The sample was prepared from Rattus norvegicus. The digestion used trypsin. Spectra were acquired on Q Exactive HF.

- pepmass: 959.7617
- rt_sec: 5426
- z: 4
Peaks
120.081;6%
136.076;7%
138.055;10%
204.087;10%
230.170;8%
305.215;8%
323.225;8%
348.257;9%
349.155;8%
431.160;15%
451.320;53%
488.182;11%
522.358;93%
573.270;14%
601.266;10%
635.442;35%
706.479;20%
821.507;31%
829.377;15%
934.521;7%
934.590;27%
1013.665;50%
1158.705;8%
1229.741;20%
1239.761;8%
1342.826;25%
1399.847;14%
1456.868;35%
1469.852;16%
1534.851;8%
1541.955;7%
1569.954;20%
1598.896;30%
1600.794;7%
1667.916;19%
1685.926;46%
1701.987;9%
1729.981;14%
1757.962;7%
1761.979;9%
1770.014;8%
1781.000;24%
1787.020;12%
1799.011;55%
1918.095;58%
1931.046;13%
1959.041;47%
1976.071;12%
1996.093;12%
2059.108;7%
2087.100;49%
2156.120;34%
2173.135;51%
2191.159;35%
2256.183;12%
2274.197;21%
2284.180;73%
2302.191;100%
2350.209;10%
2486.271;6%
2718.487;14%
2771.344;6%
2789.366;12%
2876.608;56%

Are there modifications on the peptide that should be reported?
Yes (a TMTpro tag on the N-terminus, a TMTpro tag on K3, carbamidomethylation on C11 and a TMTpro tag on K26).

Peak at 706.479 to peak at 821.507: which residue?
Difference 115.028, in line with aspartate (D) (residue mass 115.027).

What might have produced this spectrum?
1. [TMTpro]-YLK[TMTpro]PETEESLC[Carbamidomethyl]QSQPSMDGILDAIAK[TMTpro], 0.99

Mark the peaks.
136.08 is Imm-Y; 305.22 is cleaved tag; 431.16 is int. PSMD; 451.32 is y1; 488.18 is int. PSMDG; 522.36 is y2; 601.27 is int. PSMDGI; 635.44 is y3; 706.48 is y4; 821.51 is y5; 934.59 is y6; 1013.67 is b3; 1239.76 is b5; 1469.85 is b7; 1534.85 is y12; 1598.90 is b8; 1667.92 is b9-H2O; 1685.93 is b9; 1781.00 is b10-H2O; 1799.01 is b10; 1931.05 is a11; 1959.04 is b11; 2059.11 is a12; 2087.10 is b12; 2156.12 is b13-H2O; 2274.20 is a14; 2284.18 is b14-H2O; 2302.19 is b14; 2486.27 is b16; 2771.34 is b19-H2O; 2789.37 is b19

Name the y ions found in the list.
y1, y2, y3, y4, y5, y6 and y12.

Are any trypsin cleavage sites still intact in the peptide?
It has none.